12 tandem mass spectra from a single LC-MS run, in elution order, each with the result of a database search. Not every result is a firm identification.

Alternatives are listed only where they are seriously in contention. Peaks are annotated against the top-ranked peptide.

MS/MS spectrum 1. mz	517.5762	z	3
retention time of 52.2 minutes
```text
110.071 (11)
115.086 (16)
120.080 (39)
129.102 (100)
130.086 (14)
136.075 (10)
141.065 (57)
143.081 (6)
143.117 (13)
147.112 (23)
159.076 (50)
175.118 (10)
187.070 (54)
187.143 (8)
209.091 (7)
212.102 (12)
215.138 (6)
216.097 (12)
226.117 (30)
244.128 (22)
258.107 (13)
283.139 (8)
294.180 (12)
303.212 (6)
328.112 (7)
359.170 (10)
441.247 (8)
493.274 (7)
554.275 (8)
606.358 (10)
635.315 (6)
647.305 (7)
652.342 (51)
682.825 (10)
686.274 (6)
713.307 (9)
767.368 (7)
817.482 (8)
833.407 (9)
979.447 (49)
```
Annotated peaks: 147.11 y1, 294.18 y2, 441.25 y3, 652.34 y5, 767.37 y6, 979.45 y8, 554.28 y9(2+), 647.31 y11(2+), 682.83 y12(2+), 187.07 b2, 258.11 b3, 129.10 y1-H2O, 130.09 y1-NH3, 635.32 y5-NH3, 159.08 a2, 115.09 int(AA-CO), 143.08 int(AA), 212.10 int(PN), 244.13 int(DK), 328.11 int(PDD), 359.17 int(PNF), 686.27 int(PDDPNF), 120.08 immonium F
Putative peptide: ADAADKPDDPNFFK
Estimated probability: 0.99
Monoisotopic mass: 1549.7049 Da
Matched intensity: 71%
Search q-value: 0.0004
Measured neutral mass: 1549.707 Da

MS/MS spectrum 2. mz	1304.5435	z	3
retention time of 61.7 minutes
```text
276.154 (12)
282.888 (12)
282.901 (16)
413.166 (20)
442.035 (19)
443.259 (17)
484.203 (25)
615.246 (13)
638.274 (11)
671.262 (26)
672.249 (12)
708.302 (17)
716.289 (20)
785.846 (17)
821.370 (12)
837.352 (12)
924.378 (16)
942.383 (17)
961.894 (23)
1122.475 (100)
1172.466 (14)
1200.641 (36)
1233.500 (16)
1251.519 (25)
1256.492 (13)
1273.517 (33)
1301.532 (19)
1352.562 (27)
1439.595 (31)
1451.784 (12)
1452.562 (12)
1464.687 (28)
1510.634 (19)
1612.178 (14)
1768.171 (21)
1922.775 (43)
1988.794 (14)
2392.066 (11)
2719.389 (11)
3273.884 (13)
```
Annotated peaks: 276.15 y2, 708.30 y6, 837.35 y7, 924.38 y8, 1122.48 y10, 1251.52 y11, 1352.56 y12, 1439.60 y13, 1510.63 y14, 1922.78 y18, 961.89 y18(2+), 1172.47 b11, 1273.52 b12, 1988.79 b18, 1233.50 y11-H2O, 671.26 b7-H2O, 672.25 b7-NH3, 1256.49 b12-NH3, 413.17 int(PEGE), 484.20 int(EEPQ), 615.25 int(PMEQE), 716.29 int(PMEQET)
Putative peptide: ASANSEEPQEETPMEQETPEGEASTEPTSEDTSEEK with an M+1 precursor
Estimated probability: 0.90
Monoisotopic mass: 3909.5865 Da
Matched intensity: 64%
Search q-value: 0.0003
Species: Sparus aurata
Measured neutral mass: 3910.609 Da (M+1 peak)

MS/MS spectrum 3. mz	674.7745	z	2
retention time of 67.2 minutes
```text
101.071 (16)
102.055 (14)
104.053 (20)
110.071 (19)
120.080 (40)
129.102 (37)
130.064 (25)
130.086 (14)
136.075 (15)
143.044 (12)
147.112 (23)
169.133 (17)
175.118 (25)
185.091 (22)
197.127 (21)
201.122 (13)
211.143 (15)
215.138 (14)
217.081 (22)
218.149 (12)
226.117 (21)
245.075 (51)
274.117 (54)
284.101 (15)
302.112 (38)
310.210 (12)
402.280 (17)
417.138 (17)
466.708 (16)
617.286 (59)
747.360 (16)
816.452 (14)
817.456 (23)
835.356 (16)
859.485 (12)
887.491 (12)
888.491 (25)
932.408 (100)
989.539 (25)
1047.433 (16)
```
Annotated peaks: 175.12 y1, 617.29 y5, 835.36 y7, 932.41 y8, 466.71 y8(2+), 1047.43 y9, 302.11 b2, 417.14 b3, 284.10 b2-H2O, 274.12 a2, 102.06 immonium E, 104.05 immonium M
Putative peptide: DWDPSMPESER
Estimated probability: 0.99
Monoisotopic mass: 1347.5401 Da
Matched intensity: 41%
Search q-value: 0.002
Measured neutral mass: 1347.534 Da

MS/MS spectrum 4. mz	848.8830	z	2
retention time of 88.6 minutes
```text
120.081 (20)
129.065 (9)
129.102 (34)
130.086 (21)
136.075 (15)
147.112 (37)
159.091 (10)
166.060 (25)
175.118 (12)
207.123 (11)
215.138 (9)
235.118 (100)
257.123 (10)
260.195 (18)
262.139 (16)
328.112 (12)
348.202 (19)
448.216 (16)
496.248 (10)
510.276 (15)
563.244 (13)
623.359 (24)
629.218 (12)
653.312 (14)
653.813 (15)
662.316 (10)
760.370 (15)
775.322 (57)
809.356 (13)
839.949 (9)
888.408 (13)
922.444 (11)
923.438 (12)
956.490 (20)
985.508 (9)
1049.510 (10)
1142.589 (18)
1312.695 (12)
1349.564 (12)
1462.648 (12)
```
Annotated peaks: 147.11 y1, 262.14 y2, 448.22 y3, 563.24 y4, 775.32 y6, 888.41 y7, 1349.56 y11, 1462.65 y12, 235.12 b2, 348.20 b3, 809.36 b7, 922.44 b8, 129.10 y1-H2O, 130.09 y1-NH3, 207.12 a2, 328.11 int(PDD), 629.22 int(PDDWD), 159.09 immonium W
Putative peptide: PHLMSQDIPDDWDK
Estimated probability: 0.99
Monoisotopic mass: 1695.7563 Da
Matched intensity: 58%
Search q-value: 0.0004
Species: Sparus aurata
Measured neutral mass: 1695.751 Da

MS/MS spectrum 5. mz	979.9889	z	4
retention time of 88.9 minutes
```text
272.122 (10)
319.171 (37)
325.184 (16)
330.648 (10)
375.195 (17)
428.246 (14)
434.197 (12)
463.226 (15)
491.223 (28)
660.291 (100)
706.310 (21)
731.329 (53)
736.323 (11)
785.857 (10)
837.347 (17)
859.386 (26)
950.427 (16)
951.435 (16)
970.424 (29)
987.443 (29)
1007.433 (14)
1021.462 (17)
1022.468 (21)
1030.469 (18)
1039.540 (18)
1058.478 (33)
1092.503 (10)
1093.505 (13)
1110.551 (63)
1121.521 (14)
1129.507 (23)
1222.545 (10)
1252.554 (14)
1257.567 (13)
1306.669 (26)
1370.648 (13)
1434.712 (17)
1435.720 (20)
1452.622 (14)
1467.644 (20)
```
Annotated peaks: 319.17 y3, 434.20 y4, 660.29 y6, 330.65 y6(2+), 731.33 y7, 859.39 y8, 987.44 y9, 1058.48 y10, 1129.51 y11, 1257.57 y12, 1370.65 y13, 1110.55 b10, 1306.67 b12, 1434.71 b13, 970.42 y9-NH3, 272.12 b3-H2O, 325.18 int(QPV), 428.25 int(VVTQ), 1435.72 b13+i
Putative peptide: TSTVVTQHQQPVQPTPMQNRSSILQAAQQAPEDSGR with an M+1 precursor
Estimated probability: 0.65
Runners-up: TSTVVTQHQQPVQPTPMQN[Deamidated]RSSILQAAQQAPEDSGR 0.15; TSTVVTQHQQPVQ[Deamidated]PTPMQNRSSILQAAQQAPEDSGR 0.05
Species: Sparus aurata
Measured neutral mass: 3915.926 Da (M+1 peak)

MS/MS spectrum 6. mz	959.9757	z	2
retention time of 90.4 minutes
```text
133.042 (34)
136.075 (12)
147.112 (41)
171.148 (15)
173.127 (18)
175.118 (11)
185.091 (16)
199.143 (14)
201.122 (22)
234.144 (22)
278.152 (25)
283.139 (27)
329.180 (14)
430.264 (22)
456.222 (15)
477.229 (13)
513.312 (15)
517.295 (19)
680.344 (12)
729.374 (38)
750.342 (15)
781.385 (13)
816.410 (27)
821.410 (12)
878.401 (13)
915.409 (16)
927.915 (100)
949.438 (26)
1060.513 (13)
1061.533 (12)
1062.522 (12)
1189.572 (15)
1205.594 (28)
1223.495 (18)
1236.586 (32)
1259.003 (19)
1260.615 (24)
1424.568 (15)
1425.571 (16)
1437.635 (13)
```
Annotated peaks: 147.11 y1, 234.14 y2, 430.26 y4, 517.30 y5, 816.41 y8, 199.14 b2, 729.37 b8, 1189.57 b12, 171.15 a2, 329.18 int(VSAA)
Putative peptide: VVSAASDVEMLSPDSPVSK with an M+1 precursor
Estimated probability: 0.99
Monoisotopic mass: 1916.9401 Da
Matched intensity: 27%
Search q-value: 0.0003
Species: Sparus aurata
Measured neutral mass: 1917.937 Da (M+1 peak)

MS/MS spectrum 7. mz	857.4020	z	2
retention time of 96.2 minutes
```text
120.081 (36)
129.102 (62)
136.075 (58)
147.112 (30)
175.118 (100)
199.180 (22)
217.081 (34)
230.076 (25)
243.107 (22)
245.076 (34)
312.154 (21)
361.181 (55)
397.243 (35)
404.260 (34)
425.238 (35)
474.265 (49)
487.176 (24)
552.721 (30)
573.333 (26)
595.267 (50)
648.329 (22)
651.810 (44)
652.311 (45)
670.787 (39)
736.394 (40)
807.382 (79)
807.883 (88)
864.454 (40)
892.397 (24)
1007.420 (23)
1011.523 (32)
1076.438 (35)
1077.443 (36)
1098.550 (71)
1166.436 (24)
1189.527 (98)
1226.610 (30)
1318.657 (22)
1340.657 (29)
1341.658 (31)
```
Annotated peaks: 175.12 y1, 361.18 y3, 474.27 y4, 573.33 y5, 736.39 y6, 864.45 y7, 1011.52 y8, 1098.55 y9, 1226.61 y10, 1340.66 y11, 245.08 b2, 487.18 b4, 217.08 a2, 243.11 int(QN), 120.08 immonium F, 136.08 immonium Y, 1341.66 y11+i
Putative peptide: DEQNQSFQYVLGER with an M+1 precursor
Estimated probability: 0.99
Monoisotopic mass: 1711.7802 Da
Matched intensity: 44%
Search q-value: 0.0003
Measured neutral mass: 1712.789 Da (M+1 peak)

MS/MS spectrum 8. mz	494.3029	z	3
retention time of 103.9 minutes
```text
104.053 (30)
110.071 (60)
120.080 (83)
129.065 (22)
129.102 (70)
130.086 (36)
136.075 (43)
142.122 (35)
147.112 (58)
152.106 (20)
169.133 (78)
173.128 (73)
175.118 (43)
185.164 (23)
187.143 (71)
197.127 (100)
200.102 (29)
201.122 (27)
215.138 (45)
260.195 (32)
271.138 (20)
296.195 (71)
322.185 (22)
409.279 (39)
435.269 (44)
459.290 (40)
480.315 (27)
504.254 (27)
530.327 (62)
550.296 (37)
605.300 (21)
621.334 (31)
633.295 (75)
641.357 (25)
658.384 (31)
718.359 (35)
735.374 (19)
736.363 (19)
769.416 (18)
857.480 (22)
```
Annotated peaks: 147.11 y1, 260.20 y2, 459.29 y4, 530.33 y5, 658.38 y6, 857.48 y8, 215.14 b2, 129.10 y1-H2O, 130.09 y1-NH3, 641.36 y6-NH3, 769.42 y7-NH3, 197.13 b2-H2O, 187.14 a2, 271.14 int(QAA), 296.20 int(PVV), 409.28 int(PVVL), 480.32 int(PVVLA)
Putative peptide: LTPVVLAQQAAQLK with an M+1 precursor
Estimated probability: 0.98
Monoisotopic mass: 1478.8821 Da
Matched intensity: 46%
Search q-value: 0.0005
Species: Sparus aurata
Measured neutral mass: 1479.887 Da (M+1 peak)

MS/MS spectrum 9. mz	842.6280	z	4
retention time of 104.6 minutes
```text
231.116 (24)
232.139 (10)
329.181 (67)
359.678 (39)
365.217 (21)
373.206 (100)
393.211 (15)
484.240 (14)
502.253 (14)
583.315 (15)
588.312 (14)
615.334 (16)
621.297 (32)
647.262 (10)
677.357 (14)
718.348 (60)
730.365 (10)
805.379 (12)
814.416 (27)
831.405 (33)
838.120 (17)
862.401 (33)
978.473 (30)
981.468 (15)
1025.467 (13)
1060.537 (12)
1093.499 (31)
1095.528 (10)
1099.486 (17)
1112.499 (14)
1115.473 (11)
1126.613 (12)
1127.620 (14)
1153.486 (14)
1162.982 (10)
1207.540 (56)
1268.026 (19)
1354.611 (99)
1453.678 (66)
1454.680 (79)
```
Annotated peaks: 232.14 y2, 621.30 y5, 718.35 y6, 359.68 y6(2+), 805.38 y7, 862.40 y8, 1025.47 y9, 1112.50 y10, 393.21 b4-NH3, 677.36 b7-H2O, 814.42 b8-H2O
Putative peptide: QPALLGDHPPEYGGGYHGYDESYGSPPYEGR with an M+2 precursor
Estimated probability: 0.60
Measured neutral mass: 3366.483 Da (M+2 peak)

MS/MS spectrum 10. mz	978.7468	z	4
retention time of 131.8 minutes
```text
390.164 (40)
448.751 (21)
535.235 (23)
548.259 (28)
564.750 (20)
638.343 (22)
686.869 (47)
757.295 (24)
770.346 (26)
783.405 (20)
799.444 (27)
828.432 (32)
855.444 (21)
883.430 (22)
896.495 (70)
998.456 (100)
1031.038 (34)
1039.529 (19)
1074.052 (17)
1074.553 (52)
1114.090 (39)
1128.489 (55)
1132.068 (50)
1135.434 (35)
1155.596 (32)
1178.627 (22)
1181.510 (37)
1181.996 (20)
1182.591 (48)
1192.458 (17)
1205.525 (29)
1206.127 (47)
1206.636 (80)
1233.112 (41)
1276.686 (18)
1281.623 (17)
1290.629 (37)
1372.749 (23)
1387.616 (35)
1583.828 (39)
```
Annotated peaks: 799.44 y7, 896.50 y8, 448.75 y8(2+), 1178.63 y11, 638.34 y12(2+), 686.87 y13(2+), 1583.83 y15, 1114.09 y21(2+), 1206.13 y23(2+), 770.35 b8, 883.43 b9, 998.46 b10, 1387.62 b13, 390.16 int(PYE), 1206.64 y23(2+)+i
Putative peptide: LPQGGGEMIDPYEIPSPPIQHAPNPPPANPPPYPGLR with an M+1 precursor
Estimated probability: 0.90
Monoisotopic mass: 3909.9512 Da
Matched intensity: 46%
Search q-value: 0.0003
Species: Sparus aurata
Measured neutral mass: 3910.958 Da (M+1 peak)

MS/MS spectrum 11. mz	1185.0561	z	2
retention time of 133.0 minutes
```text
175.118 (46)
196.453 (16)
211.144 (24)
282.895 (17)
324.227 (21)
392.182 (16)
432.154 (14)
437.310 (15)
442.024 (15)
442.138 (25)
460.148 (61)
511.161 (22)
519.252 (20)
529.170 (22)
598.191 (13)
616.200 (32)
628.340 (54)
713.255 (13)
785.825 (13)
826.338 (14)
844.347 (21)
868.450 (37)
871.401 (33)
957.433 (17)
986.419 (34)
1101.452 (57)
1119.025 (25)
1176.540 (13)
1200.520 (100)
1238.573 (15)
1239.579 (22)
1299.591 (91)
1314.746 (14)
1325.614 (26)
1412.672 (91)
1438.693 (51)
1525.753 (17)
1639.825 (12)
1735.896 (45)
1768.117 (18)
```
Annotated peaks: 175.12 y1, 519.25 y4, 871.40 y7, 986.42 y8, 1101.45 y9, 1200.52 y10, 1299.59 y11, 1412.67 y12, 1525.75 y13, 1735.90 y15, 868.45 y15(2+), 460.15 b5, 844.35 b9, 957.43 b10, 442.14 b5-H2O, 529.17 b6-H2O, 616.20 b7-H2O, 713.26 b8-H2O, 826.34 b9-H2O, 432.15 a5, 1176.54 precursor-NH3(2+), 211.14 int(PL), 324.23 int(PLL), 437.31 int(PLLL)
Putative peptide: C[Pyro-carbamidomethyl]SAGTSSPLLLVVDDTNHTQDR
Estimated probability: 0.70
Measured neutral mass: 2368.098 Da

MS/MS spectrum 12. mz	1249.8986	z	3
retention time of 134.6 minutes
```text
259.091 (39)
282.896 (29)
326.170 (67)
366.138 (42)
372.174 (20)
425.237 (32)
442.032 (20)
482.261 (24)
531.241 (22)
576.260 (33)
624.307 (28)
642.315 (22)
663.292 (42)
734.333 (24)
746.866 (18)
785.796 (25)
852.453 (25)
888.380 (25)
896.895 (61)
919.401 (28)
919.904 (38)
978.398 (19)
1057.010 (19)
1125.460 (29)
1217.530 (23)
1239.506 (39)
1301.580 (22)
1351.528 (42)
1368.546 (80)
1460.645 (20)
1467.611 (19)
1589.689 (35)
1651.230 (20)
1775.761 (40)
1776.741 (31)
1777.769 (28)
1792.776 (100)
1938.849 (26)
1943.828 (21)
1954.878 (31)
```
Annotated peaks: 576.26 y5, 663.29 y6, 734.33 y7, 978.40 y9, 1125.46 y10, 1239.51 y11, 1368.55 y12, 1467.61 y13, 1792.78 y16, 896.90 y16(2+), 642.32 b7, 852.45 b9, 1954.88 b19, 1351.53 y12-NH3, 1775.76 y16-NH3, 888.38 y16-NH3(2+), 624.31 b7-H2O, 746.87 b15-H2O(2+), 919.40 b18-H2O(2+), 919.90 b18-NH3(2+), 259.09 int(EE), 326.17 int(PDL), 425.24 int(VPDL)
Putative peptide: QAADGKAPIATVEEEDDDVPDLVENFDEASKDEAN with an M+1 precursor
Estimated probability: 0.90
Monoisotopic mass: 3745.6602 Da
Matched intensity: 67%
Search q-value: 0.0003
Species: Sparus aurata
Measured neutral mass: 3746.674 Da (M+1 peak)

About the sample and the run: The sample derives from Sparus aurata. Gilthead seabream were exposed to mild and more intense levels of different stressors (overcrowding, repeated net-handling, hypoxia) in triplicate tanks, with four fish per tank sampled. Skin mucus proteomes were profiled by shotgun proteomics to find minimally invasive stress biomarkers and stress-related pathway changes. Conditions of this sample: material: skin mucus; treatment: hypoxia. The sample was digested using trypsin. Acquisition instrument: Q Exactive.